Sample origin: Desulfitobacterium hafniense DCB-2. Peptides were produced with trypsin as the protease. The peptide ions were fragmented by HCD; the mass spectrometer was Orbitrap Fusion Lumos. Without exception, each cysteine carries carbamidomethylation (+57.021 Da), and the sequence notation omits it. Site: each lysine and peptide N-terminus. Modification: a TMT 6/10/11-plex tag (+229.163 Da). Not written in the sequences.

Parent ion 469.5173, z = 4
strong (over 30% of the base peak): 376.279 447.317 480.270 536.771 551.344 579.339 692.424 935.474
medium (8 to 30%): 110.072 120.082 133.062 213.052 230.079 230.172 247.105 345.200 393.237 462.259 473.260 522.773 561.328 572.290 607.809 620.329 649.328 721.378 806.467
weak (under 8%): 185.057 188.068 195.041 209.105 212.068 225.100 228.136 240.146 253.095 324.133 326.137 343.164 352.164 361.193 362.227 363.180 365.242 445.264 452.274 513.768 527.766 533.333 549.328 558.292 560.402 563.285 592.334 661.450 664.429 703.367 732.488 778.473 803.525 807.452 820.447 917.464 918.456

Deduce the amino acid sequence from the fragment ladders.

At charge 4+, a precursor m/z of 469.5173 gives a neutral mass of 1874.040 Da.

From the C-terminus, the y series, with water plus one proton (19.018) as its origin:
y1 376.279: +357.261 = K(+229.16)
y2 447.317: +71.038 = A
y3 560.402: +113.085 = L/I
y4 661.450: +101.048 = T
y5 732.488: +71.038 = A
y6 803.525: +71.037 = A
From the end of the y ladder to the whole peptide (MH+): 1071.52 = an unresolved gap

b ions read from the N-terminal end; the starting point is a proton (1.007):
b1 345.200: +344.193 = D with the terminal +229.16
b2 473.260: +128.060 = Q
b3 620.329: +147.069 = F
b4 721.378: +101.049 = T
b5 820.447: +99.069 = V
b6 935.474: +115.027 = D

Across the two ladders, b 935.474 to the complement of y 803.525: 137.06 = H

The matched peptide reads DQFTVDHAATIAK and has a calculated mass of 1874.030 Da. Telling L from I takes more than these masses.

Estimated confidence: very strong
Peaks accounted for: 376.28: y1, 447.32: y2, 560.40: y3, 661.45: y4, 732.49: y5, 803.53: y6, 345.20: b1, 473.26: b2, 620.33: b3, 721.38: b4, 820.45: b5, 935.47: b6, 536.77: b7^2, 572.29: b8^2, 607.81: b9^2, 703.37: b4-18, 917.46: b6-18, 918.46: b6-17, 527.77: b7-18^2, 563.29: b8-18^2, 649.33: b10-18^2, 445.26: a2, 592.33: a3, 209.11: internal HA, 225.10: internal DH-28, 253.10: internal DH, 324.13: internal DHA, 352.16: internal VDH, 110.07: imm(H), 120.08: imm(F), 230.17: intact tag